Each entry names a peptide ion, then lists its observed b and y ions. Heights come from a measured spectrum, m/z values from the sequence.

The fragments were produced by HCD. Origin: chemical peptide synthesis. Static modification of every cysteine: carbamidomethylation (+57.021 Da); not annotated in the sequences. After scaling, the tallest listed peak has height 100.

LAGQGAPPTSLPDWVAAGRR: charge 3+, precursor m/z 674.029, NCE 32
175.119 6 y1
185.128 9 b2
242.150 4 b3
370.208 3 b4
408.235 5 y7^2
498.267 2 b6
514.275 3 y9^2
614.333 2 y11^2
664.857 4 y12^2
713.383 17 y13^2
761.910 100 y14^2
797.428 8 y15^2
815.464 11 y7
825.939 30 y16^2
889.968 1 y17^2
918.479 12 y18^2
953.998 2 y19^2
1027.543 4 y9

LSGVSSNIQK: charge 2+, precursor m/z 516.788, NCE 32
147.113 16 y1
201.123 40 b2
258.145 30 b3
275.171 18 y2
357.213 4 b4
388.255 8 y3
460.246 1 y9^2
502.298 9 y4
589.330 21 y5
645.320 5 b7
676.362 100 y6
758.404 2 b8
775.431 12 y7
832.452 98 y8
886.463 1 b9
919.484 84 y9

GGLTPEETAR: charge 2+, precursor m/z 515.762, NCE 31
175.119 2 y1
228.134 16 b3
329.182 19 b4
347.204 3 y3
351.674 30 y6^2
402.198 9 y7^2
476.246 8 y4
605.289 9 y5
684.320 1 b7
702.342 100 y6
803.389 13 y7

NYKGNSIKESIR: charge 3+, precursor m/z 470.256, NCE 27
136.074 37 Imm-Y
175.119 9 y1
288.203 2 y2
316.690 15 y5^2
332.656 2 b6^2
373.232 2 y6^2
375.235 13 y3
406.208 8 b3
416.748 5 y7^2
453.246 2 b8^2
473.769 3 y8^2
502.280 100 y9^2
504.278 51 y4
517.767 2 b9^2
566.328 7 y10^2
577.273 2 b5
617.825 3 b11^2
632.373 53 y5
647.859 26 y11^2
664.305 18 b6
745.457 4 y6
777.389 7 b7
832.489 4 y7
1003.553 4 y9

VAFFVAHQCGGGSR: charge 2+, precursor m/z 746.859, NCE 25
171.113 27 b2
175.119 14 y1
262.151 3 y2
318.181 33 b3
319.172 20 y3
429.685 9 y8^2
433.215 9 y5
465.204 18 y9^2
465.250 40 b4
514.738 21 y10^2
564.318 12 b5
588.272 34 y11^2
593.246 29 y6
635.355 11 b6
661.807 79 y12^2
697.325 24 y13^2
721.305 54 y7
772.414 16 b7
858.364 79 y8
900.473 11 b8
929.401 100 y9
1028.469 35 y10
1060.503 5 b9
1175.537 19 y11
1322.606 6 y12

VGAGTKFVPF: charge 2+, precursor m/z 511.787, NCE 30
157.097 12 b2
228.134 3 b3
263.139 100 y2
285.156 1 b4
362.207 1 y3
514.298 5 b6
661.367 29 b7
760.435 43 b8
795.440 2 y7
866.477 3 y8
923.499 7 y9

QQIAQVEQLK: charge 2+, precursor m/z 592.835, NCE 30
147.113 24 y1
257.124 26 b2
260.197 13 y2
372.716 2 y6^2
388.255 16 y3
408.235 2 y7^2
441.246 5 b4
464.777 3 y8^2
517.298 32 y4
569.304 2 b5
616.366 51 y5
668.373 2 b6
744.425 42 y6
797.415 2 b7
815.462 100 y7
925.474 1 b8
928.546 60 y8
1038.558 2 b9
1056.605 3 y9

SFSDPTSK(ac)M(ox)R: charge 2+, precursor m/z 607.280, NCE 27
175.119 8 y1
235.108 100 b2
322.140 18 b3
340.673 1 y5^2
389.200 66 y6^2
437.167 23 b4
446.713 6 y7^2
490.229 5 y8^2
492.260 6 y3
534.219 2 b5
579.292 14 y4
635.267 2 b6
680.340 9 y5
777.392 68 y6
892.419 10 y7
979.451 19 y8

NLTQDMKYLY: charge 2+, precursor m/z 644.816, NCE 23
182.081 100 y1
228.134 31 b2
295.165 24 y2
329.182 9 b3
416.205 7 b7^2
457.241 12 b4
458.229 16 y3
497.737 22 b8^2
531.252 22 y8^2
586.324 9 y4
717.364 8 y5
960.450 33 y7
994.466 54 b8
1061.497 63 y8
1107.550 59 b9

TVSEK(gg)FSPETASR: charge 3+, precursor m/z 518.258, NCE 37
175.119 10 y1
201.123 26 b2
262.151 6 y2
288.155 2 b3
330.669 18 y6^2
333.188 13 y3
374.185 2 y7^2
434.236 46 y4
563.278 29 y5
568.788 5 y9^2
660.331 100 y6
676.826 1 y11^2
747.363 75 y7
893.436 1 b7
894.432 64 y8
1136.569 8 y9

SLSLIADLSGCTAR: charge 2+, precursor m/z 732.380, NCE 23
175.119 4 y1
201.123 11 b2
246.156 3 y2
288.155 11 b3
347.204 5 y3
401.239 26 b4
507.234 7 y4
514.324 22 b5
532.264 3 y10^2
564.256 38 y5
585.361 9 b6
588.806 5 y11^2
632.322 12 y12^2
651.288 43 y6
700.388 11 b7
764.372 17 y7
813.472 9 b8
879.399 44 y8
900.504 7 b9
950.436 100 y9
1063.520 36 y10
1117.556 1 b11
1176.604 5 y11
1263.636 10 y12

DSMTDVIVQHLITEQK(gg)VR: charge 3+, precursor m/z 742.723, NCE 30
175.119 9 y1
203.066 21 b2
274.187 5 y2
334.107 10 b3
435.154 13 b4
437.741 2 y6^2
516.325 5 y3
550.181 8 b5
550.825 3 y8^2
619.354 22 y9^2
644.384 13 y4
649.250 8 b6
683.383 9 y10^2
732.918 36 y11^2
773.426 11 y5
789.460 63 y12^2
838.994 40 y13^2
874.474 52 y6
896.507 70 y14^2
947.031 100 y15^2
987.558 37 y7
1012.552 22 y16^2
1100.642 28 y8
1237.701 15 y9
1365.760 7 y10
1464.828 4 y11

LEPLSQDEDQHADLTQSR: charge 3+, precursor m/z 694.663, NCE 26
175.119 8 y1
243.134 71 b2
340.187 4 b3
390.210 4 y3
453.271 4 b4
464.236 6 y8^2
491.257 14 y4
528.265 10 y9^2
585.779 6 y10^2
604.341 10 y5
650.300 10 y11^2
707.813 16 y12^2
719.368 24 y6
771.843 10 y13^2
790.405 26 y7
815.359 100 y14^2
871.901 20 y15^2
920.427 96 y16^2
927.464 8 y8